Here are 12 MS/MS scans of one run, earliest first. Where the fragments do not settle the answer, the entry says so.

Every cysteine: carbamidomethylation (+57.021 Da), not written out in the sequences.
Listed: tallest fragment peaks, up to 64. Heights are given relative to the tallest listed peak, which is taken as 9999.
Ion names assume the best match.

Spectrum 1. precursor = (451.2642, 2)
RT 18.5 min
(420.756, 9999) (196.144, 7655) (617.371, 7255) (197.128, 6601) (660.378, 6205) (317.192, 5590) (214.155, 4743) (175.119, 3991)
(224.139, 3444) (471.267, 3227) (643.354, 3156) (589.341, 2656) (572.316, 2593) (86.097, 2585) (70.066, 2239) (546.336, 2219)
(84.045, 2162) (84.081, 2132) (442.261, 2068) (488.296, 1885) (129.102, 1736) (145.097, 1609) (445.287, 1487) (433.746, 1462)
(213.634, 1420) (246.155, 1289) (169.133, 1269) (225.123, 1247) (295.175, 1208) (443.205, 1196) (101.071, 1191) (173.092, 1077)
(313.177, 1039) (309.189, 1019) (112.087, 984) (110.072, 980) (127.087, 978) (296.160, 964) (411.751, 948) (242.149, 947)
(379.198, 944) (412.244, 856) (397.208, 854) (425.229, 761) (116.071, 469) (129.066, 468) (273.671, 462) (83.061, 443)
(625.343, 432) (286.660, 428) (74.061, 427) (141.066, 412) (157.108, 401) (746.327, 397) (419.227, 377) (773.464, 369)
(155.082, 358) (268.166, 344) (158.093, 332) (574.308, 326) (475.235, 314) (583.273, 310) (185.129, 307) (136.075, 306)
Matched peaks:
175.12 y1 +R
246.16 y2 +A
317.19 y3 +A
488.30 y4 +K[+43.0058]
589.34 y5 +T
295.18 y5++
660.38 y6 +A
773.46 y7 +L
242.15 b2 +QL
157.11 y1-H2O
158.09 y1-NH3
471.27 y4-NH3
572.32 y5-NH3
286.66 y5-NH3++
643.35 y6-NH3
224.14 b2-H2O
225.12 b2-NH3
296.16 b3-NH3
397.21 b4-NH3
101.07 a1
214.16 a2
442.26 precursor-H2O++
145.10 AT-CO internal
155.08 AT-H2O internal
173.09 AT internal
185.13 LA internal
74.06 Imm-T
84.05 Imm-Q-NH3
86.10 Imm-L/I
112.09 Imm-R-NH3
ID: QLATK[+43.0058]AAR
Confidence: strong
Monoisotopic mass: 900.5141 Da
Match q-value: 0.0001
Residues the ladder does not order: none

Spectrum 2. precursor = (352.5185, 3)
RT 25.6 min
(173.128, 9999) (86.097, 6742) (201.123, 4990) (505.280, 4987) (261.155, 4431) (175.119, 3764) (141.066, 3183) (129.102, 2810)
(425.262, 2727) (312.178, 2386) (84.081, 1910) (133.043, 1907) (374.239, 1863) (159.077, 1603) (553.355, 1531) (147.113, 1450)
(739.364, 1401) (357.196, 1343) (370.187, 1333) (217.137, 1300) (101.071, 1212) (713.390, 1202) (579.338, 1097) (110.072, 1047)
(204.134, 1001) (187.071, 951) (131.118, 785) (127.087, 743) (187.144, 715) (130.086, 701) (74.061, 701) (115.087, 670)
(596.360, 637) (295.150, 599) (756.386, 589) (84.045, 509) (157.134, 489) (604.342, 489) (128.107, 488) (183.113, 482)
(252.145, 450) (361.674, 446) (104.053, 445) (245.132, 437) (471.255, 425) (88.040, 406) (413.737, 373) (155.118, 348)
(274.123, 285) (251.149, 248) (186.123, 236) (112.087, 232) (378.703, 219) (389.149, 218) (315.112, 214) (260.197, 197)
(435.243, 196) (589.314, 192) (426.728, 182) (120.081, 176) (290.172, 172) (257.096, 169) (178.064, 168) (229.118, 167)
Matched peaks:
175.12 y1 +R
312.18 y2 +H
425.26 y3 +I
596.36 y4 +K[+43.0058]
756.39 y5 +C
378.70 y5++
435.24 y6++ +L
187.07 b2 +AD
295.15 y2-NH3
579.34 y4-NH3
290.17 y4-NH3++
739.36 y5-NH3
370.19 y5-NH3++
426.73 y6-NH3++
159.08 a2
389.15 DLC internal
86.10 Imm-L/I
88.04 Imm-D
110.07 Imm-H
112.09 Imm-R-NH3
133.04 Imm-C(cam)
ID: ADLCK[+43.0058]IHR
Confidence: moderate
Other possibilities: [+43.0058]-ADLCKIHR [very weak]
The fragments leave the site open.

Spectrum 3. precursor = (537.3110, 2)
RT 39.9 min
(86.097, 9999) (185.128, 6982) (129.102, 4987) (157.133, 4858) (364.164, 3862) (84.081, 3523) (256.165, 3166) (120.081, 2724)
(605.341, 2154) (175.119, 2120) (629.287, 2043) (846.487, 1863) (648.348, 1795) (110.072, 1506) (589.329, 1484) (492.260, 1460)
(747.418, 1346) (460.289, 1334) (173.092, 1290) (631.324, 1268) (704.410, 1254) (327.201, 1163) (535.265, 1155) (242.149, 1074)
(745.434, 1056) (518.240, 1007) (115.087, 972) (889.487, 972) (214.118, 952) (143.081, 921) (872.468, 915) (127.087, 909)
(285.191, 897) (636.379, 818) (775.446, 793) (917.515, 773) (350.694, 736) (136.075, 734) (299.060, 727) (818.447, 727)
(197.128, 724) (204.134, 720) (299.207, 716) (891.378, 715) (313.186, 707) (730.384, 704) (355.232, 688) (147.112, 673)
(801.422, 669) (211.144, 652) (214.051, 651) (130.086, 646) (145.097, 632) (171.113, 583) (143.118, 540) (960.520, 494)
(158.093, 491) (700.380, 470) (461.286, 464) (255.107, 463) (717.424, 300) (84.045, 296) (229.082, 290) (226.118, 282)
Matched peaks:
147.11 y1 +K
204.13 y2 +G
364.16 y3 +C
535.27 y4 +K[+43.0058]
648.35 y5 +L
747.42 y6 +V
818.45 y7 +A
889.49 y8 +A
960.52 y9 +A
185.13 b2 +LA
256.17 b3 +A
327.20 b4 +A
129.10 y1-H2O
130.09 y1-NH3
518.24 y4-NH3
631.32 y5-NH3
730.38 y6-NH3
801.42 y7-NH3
872.47 y8-NH3
157.13 a2
299.21 a4
115.09 AA-CO internal
143.08 AA internal
143.12 AV-CO internal
171.11 AV internal
214.12 AAA internal
242.15 AAV internal
285.19 LK[+43.0058] internal
313.19 AAAV internal
355.23 AAVL internal
84.08 Imm-K-NH3
86.10 Imm-L/I
ID: LAAAVLK[+43.0058]CGK
Confidence: strong
Monoisotopic mass: 1072.6063 Da
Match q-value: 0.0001
Protein match: Ribosomal protein L19 (DPMN_022613, A0A9D4NQE4)
Protein positions: 10-19
Residues the ladder does not order: none

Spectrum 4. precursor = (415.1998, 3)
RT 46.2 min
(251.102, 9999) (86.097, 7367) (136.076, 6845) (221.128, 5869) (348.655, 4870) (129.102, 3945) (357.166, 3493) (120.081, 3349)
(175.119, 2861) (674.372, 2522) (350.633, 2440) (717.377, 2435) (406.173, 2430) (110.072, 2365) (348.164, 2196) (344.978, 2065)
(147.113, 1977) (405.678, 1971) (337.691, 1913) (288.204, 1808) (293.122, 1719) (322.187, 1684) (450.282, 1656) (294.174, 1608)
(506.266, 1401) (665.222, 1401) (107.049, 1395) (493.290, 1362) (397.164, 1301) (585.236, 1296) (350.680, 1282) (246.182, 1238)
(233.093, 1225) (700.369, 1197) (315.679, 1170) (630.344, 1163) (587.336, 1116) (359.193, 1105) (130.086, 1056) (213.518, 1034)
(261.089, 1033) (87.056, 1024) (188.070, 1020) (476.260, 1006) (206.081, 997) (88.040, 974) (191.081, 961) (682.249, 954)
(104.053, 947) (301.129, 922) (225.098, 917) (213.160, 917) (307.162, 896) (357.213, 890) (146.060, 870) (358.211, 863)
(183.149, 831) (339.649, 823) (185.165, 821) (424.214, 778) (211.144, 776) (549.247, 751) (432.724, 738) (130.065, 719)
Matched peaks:
175.12 y1 +R
322.19 y2 +F
493.29 y3 +K[+43.0058]
630.34 y4 +H
315.68 y4++
717.38 y5 +S
359.19 y5++
432.72 y6++ +F
476.26 y3-NH3
307.16 y4-NH3++
350.68 y5-NH3++
424.21 y6-NH3++
261.09 b2-H2O
88.04 a1
251.10 a2
110.07 Imm-H
120.08 Imm-F
136.08 Imm-Y
ID: DYTFSHK[+43.0058]FR
Confidence: strong
Monoisotopic mass: 1242.5782 Da
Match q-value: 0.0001
Residues the ladder does not order: D1-T3

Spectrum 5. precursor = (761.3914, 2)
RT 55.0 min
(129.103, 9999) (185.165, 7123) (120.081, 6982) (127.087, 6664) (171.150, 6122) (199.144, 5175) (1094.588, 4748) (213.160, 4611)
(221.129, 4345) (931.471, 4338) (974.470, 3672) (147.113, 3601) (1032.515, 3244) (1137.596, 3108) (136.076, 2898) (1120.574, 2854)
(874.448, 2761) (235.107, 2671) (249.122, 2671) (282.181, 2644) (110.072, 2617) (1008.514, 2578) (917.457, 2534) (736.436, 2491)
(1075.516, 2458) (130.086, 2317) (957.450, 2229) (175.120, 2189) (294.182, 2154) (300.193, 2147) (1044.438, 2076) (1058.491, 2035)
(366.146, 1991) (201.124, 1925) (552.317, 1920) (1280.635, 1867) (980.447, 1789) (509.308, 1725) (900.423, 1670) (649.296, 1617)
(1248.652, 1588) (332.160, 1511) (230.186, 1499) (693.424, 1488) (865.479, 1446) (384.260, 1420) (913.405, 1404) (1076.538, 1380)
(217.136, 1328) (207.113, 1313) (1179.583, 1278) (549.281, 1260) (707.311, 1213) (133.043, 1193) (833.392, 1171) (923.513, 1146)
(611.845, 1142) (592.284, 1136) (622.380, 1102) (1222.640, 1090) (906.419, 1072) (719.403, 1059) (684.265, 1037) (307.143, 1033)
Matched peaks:
147.11 y1 +K
592.28 y4 +NCK[+43.0058]
707.31 y5 +D
917.46 y7 +PL
974.47 y8 +G
1075.52 y9 +T
199.14 b2 +VV
300.19 b3 +T
129.10 y1-H2O
130.09 y1-NH3
900.42 y7-NH3
957.45 y8-NH3
1058.49 y9-NH3
282.18 b3-H2O
171.15 a2
120.08 Imm-F
133.04 Imm-C(cam)
ID: VVTFTGPLDNCK[+43.0058]K
Confidence: strong
Monoisotopic mass: 1520.7657 Da
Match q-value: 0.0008
Protein match: Uncharacterized protein (DPMN_062233, A0A9D4C997)
Protein positions: 18-30
Residues the ladder does not order: P7-L8, N10-K12

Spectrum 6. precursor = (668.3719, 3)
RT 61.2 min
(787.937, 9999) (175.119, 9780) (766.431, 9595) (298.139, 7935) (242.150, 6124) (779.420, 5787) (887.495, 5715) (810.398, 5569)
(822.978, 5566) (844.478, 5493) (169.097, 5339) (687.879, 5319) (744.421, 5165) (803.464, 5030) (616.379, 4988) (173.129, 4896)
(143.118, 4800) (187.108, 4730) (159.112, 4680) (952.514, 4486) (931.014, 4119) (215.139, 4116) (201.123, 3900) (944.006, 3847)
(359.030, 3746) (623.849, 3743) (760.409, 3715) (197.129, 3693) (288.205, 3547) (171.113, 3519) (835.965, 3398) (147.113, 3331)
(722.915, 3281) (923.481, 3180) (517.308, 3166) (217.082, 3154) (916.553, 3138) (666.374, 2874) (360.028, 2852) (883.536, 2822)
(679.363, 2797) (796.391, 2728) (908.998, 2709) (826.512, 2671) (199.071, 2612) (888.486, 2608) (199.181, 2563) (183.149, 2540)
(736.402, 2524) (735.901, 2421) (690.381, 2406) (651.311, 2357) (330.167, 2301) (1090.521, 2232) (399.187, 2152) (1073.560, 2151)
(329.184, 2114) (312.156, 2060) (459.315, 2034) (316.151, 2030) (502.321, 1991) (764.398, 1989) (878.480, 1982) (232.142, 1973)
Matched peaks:
175.12 y1 +R
502.32 y3 +K[+43.0058]R
623.85 y10++
687.88 y11++ +Q
744.42 y12++ +I
787.94 y13++ +S
844.48 y14++ +L
909.00 y15++ +E
952.51 y16++ +S
187.11 b2 +VS
316.15 b3 +E
679.36 y11-NH3++
735.90 y12-NH3++
779.42 y13-NH3++
835.97 y14-NH3++
944.01 y16-NH3++
169.10 b2-H2O
298.14 b3-H2O
159.11 a2
312.16 SEL-H2O internal
329.18 SIQ internal
330.17 SEL internal
736.40 y12-NH3++ iso1
ID: VSELSIQITSITNDK[+43.0058]RR
Confidence: moderate

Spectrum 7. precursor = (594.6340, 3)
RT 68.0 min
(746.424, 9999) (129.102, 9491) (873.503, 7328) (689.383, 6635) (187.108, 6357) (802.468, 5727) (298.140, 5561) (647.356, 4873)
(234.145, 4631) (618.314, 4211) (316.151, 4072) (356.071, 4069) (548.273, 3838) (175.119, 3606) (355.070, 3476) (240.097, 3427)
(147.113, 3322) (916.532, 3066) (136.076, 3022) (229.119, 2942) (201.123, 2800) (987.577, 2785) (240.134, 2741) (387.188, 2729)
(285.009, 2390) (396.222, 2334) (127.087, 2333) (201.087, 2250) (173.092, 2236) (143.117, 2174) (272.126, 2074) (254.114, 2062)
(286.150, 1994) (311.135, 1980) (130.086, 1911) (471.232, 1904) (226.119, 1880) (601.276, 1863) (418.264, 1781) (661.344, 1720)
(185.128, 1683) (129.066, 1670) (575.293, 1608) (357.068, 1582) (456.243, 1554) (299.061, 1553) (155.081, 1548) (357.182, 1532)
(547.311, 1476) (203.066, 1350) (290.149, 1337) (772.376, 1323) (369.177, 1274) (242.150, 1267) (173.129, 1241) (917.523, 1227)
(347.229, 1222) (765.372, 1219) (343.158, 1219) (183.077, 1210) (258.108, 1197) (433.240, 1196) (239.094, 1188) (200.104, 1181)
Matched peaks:
234.15 y2 +KS
433.24 y4 +AQ
548.27 y5 +D
661.34 y6 +I
286.15 b2 +NK[+43.0058]
357.18 b3 +A
471.23 b4 +N
765.37 b6 +FF
173.09 y3-NH3++
772.38 y7-NH3
601.28 b5-NH3
ID: NK[+43.0058]ANFFVEQIDAQKS
Confidence: very weak

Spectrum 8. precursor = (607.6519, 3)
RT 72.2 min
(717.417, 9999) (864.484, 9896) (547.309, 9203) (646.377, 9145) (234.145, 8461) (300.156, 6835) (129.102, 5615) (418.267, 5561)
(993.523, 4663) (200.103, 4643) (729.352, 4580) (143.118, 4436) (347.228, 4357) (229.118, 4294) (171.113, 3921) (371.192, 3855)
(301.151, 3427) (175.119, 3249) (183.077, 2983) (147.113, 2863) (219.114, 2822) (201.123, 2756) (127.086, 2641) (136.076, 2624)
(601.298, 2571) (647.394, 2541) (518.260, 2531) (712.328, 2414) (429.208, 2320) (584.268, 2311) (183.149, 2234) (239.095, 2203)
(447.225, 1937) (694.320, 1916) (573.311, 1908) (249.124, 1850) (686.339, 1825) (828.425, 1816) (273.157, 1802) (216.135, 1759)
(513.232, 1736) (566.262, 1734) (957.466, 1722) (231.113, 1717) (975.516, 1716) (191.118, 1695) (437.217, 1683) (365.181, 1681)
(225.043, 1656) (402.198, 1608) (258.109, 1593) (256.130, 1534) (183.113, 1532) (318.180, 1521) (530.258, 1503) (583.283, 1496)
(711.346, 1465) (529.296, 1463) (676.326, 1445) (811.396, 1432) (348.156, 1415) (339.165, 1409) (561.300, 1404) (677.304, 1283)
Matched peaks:
147.11 y1 +K
234.15 y2 +S
347.23 y3 +I
418.27 y4 +A
547.31 y5 +E
646.38 y6 +V
717.42 y7 +A
864.48 y8 +F
993.52 y9 +E
200.10 b2 +AQ
301.15 b3 +T
601.30 b5 +K[+43.0058]E
729.35 b6 +Q
365.18 b6++
828.43 b7 +V
957.47 b8 +E
129.10 y1-H2O
216.14 y2-H2O
201.12 y4-NH3++
529.30 y5-H2O
975.52 y9-H2O
183.08 b2-NH3
583.28 b5-H2O
584.27 b5-NH3
711.35 b6-H2O
712.33 b6-NH3
811.40 b7-NH3
273.16 a3
143.12 AV-CO internal
171.11 AV internal
191.12 FA-CO internal
219.11 FA internal
229.12 VE internal
258.11 EQ internal
300.16 AVE internal
318.18 FAV internal
348.16 EFA internal
371.19 AVEA internal
402.20 TK[+43.0058]E internal
429.21 K[+43.0058]EQ internal
447.23 VEFA internal
530.26 QTK[+43.0058]E internal
ID: AQTK[+43.0058]EQVEFAVEAISK
Confidence: moderate

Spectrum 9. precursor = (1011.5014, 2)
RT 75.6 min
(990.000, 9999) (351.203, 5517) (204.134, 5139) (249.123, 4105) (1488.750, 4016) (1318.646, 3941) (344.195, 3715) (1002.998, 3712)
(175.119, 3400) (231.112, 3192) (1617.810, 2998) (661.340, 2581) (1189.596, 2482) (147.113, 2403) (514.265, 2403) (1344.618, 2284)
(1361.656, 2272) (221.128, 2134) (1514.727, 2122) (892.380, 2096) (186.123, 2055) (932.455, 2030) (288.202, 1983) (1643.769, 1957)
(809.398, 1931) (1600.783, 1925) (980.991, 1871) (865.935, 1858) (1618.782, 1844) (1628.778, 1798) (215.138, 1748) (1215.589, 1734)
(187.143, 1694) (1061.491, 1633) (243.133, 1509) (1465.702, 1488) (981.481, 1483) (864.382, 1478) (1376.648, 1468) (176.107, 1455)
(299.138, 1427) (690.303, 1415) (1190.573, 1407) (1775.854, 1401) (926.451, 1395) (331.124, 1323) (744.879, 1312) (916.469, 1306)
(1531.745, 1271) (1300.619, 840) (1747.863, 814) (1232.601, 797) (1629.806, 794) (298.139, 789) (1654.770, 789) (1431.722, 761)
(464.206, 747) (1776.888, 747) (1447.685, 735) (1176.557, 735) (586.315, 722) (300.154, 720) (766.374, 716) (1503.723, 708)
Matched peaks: none made
ID: none found

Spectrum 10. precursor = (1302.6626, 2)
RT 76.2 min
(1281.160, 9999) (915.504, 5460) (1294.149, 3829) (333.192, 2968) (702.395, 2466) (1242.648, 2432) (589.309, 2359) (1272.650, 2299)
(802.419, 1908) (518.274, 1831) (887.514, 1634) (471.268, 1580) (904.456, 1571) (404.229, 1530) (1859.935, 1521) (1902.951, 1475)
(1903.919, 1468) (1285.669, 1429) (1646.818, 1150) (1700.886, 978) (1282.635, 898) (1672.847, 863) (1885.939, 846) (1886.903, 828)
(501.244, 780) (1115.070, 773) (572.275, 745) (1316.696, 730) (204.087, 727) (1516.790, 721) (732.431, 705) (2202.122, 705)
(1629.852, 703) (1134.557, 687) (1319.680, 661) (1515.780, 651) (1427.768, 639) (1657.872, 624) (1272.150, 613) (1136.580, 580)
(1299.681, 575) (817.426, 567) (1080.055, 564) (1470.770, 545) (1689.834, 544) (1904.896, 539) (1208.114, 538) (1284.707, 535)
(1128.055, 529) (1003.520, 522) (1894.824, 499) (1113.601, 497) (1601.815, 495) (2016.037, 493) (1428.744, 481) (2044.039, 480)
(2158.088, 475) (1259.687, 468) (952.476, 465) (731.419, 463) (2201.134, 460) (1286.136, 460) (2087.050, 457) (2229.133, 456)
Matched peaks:
333.19 y2 +WK
404.23 y3 +A
518.27 y4 +N
589.31 y5 +A
702.40 y6 +I
817.43 y7 +D
904.46 y8 +S
1003.52 y9 +V
1134.56 y10 +M
1689.83 y15
471.27 b4
802.42 b7 +PAY
915.50 b8 +L
1113.60 b10 +PT
1242.65 b11 +E
1299.68 b12 +G
1470.77 b13 +K[+43.0058]
1601.82 b14 +M
1700.89 b15 +V
1902.95 b17 +SD
2016.04 b18 +I
2087.05 b19 +A
2201.13 b20 +N
1136.58 b21++ +A
501.24 y4-NH3
572.28 y5-NH3
1282.64 b12-NH3
1885.94 b17-NH3
1128.06 b21-NH3++
887.51 a8
1294.15 precursor-NH3++
2202.12 b20 iso1
ID: LSNRPAYLPTEGK[+43.0058]MVSDIANAWK
Confidence: strong
Monoisotopic mass: 2603.3166 Da
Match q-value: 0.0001
Protein match: F-actin cross-linking protein (DPMN_090261, A0A9D4KXE1)
Protein positions: 346-368
Residues the ladder does not order: L1-R4, P5-Y7, P9-T10, W22-K23

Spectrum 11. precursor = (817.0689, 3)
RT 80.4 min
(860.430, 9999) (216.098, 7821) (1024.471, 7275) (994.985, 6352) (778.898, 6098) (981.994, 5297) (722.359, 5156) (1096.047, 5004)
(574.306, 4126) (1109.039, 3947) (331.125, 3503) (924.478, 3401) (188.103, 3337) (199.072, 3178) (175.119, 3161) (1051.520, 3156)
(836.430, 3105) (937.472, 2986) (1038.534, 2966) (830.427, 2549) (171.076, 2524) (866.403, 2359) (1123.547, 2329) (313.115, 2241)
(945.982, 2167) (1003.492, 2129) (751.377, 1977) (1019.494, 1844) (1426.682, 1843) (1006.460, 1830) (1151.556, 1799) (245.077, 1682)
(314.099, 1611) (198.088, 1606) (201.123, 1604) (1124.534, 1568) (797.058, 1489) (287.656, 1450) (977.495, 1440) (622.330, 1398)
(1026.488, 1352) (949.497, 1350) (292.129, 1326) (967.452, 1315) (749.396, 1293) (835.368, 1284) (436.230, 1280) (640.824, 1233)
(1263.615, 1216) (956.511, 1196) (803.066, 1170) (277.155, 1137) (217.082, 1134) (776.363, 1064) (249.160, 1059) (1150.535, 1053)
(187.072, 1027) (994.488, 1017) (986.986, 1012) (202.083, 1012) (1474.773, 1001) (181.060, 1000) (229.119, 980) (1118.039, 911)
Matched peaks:
175.12 y1 +R
574.31 y4 +RNE
287.66 y4++
640.82 y10++
722.36 y11++ +Y
778.90 y12++ +I
860.43 y13++ +Y
945.98 y14++ +K[+43.0058]
1003.49 y15++ +D
216.10 b2 +NT
331.13 b3 +D
835.37 y6-NH3
1019.49 y8-NH3
1150.54 y9-NH3
1263.62 y10-NH3
1426.68 y11-NH3
937.47 y14-NH3++
994.49 y15-H2O++
994.99 y15-NH3++
1051.52 y16-NH3++
1109.04 y17-NH3++
198.09 b2-H2O
199.07 b2-NH3
313.12 b3-H2O
314.10 b3-NH3
188.10 a2
201.12 DI-CO internal
217.08 TD internal
229.12 DI internal
249.16 YI-CO internal
277.16 YI internal
ID: NTDIDK[+43.0058]YIYLMALYDRNER
Confidence: strong
Monoisotopic mass: 2448.1744 Da
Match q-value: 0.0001
Protein match: Malic enzyme N-terminal domain-containing protein (DPMN_050876, A0A9D4CID9)
Protein positions: 29-47
Residues the ladder does not order: N1-T2, L10-D15, R16-E18

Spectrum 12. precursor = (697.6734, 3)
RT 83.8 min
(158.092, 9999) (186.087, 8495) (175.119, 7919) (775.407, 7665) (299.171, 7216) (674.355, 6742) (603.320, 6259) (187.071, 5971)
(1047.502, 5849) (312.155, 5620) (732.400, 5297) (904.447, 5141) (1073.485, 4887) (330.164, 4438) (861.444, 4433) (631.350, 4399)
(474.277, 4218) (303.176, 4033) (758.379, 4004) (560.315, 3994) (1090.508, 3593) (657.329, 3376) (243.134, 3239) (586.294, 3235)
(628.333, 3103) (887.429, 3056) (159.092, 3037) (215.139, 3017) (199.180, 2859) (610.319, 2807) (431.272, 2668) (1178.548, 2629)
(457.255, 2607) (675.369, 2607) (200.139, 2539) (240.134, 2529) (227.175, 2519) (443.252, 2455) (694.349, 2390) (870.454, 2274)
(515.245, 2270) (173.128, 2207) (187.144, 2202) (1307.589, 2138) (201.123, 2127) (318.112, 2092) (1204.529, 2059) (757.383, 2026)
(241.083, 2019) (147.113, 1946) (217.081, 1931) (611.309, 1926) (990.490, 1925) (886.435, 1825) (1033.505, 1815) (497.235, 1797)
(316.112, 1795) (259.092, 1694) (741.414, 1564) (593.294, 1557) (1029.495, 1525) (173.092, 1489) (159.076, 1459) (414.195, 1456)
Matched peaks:
175.12 y1 +R
303.18 y2 +Q
474.28 y3 +K[+43.0058]
603.32 y4 +E
674.36 y5 +A
775.41 y6 +T
904.45 y7 +E
1090.51 y9 +GE
186.09 b2 +NA
299.17 b3 +I
414.20 b4 +D
515.25 b5 +T
628.33 b6 +L
741.41 b7 +L
870.45 b8 +E
457.26 y3-NH3
586.29 y4-NH3
657.33 y5-NH3
758.38 y6-NH3
886.44 y7-H2O
887.43 y7-NH3
1073.49 y9-NH3
1204.53 y10-NH3
497.24 b5-H2O
610.32 b6-H2O
611.31 b6-NH3
158.09 a2
159.08 GE-CO internal
173.09 TA internal
187.07 GE internal
187.14 TL-CO internal
199.18 LL-CO internal
215.14 TL internal
217.08 DT internal
227.18 LL internal
241.08 EE-H2O internal
243.13 LE internal
259.09 EE internal
312.16 IDT-H2O internal
316.11 GEE internal
318.11 EMG internal
330.16 IDT internal
443.25 IDTL internal
ID: NAIDTLLEMGEETAEK[+43.0058]QR
Confidence: strong
Monoisotopic mass: 2089.9950 Da
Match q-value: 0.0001
Protein match: Eukaryotic translation initiation factor 3 subunit A (DPMN_164992, A0A9D4EW33)
Protein positions: 336-353
Residues the ladder does not order: N1-A2, G10-E11

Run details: Sample origin: Dreissena polymorpha. Protease for the digest: trypsin. Spectra were acquired on Q Exactive.